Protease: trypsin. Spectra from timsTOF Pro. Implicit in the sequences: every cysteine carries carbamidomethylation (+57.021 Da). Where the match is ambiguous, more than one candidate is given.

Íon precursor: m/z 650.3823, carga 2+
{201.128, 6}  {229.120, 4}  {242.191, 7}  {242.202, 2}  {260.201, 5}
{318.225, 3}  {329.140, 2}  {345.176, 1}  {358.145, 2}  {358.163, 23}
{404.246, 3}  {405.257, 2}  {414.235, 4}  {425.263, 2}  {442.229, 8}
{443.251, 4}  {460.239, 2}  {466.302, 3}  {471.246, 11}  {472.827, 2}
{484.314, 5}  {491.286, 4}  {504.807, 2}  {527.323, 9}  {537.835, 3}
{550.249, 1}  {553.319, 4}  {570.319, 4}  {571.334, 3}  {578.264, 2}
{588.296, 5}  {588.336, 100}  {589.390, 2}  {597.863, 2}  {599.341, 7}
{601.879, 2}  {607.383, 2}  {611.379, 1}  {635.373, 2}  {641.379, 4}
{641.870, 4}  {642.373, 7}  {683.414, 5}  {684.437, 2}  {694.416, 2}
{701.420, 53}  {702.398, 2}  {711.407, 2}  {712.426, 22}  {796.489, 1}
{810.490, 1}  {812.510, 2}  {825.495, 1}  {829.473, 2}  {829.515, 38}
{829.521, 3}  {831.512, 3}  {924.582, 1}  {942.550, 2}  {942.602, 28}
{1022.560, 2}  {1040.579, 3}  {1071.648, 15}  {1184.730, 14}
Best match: DLELKIPSSGLK
Confidence: confident
Modified residues: none
Molecular formula: C58H102N14O19
Monoisotopic mass: 1298.7446 Da
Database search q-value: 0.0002
Protein: S15 sporozoite-expressed protein (PBANKA_1422900, A0A509AUC3)
Protein's organism: Plasmodium berghei
Observed mass: 1298.750 Da
Peak labels:
ion	m/z
y6	588.336
y7	701.420
y8	829.515
y9	942.602
b3	358.163
b6	712.426
y10	1071.648
y11	1184.730
b4	471.246
y10-H2O++	527.323
int(PSSGL)	442.229
b5	599.341
y2	260.201
int(LELK)	484.314
y7-H2O	683.414
b2	229.120
y6-H2O	570.319
prec-NH3++	641.870
y5	491.286
a4	443.251
prec-H2O++	641.379
y4	404.246
b10	1040.579
b6-H2O	694.416
b10-H2O	1022.560
int(SSGL)	345.176
y9-H2O	924.582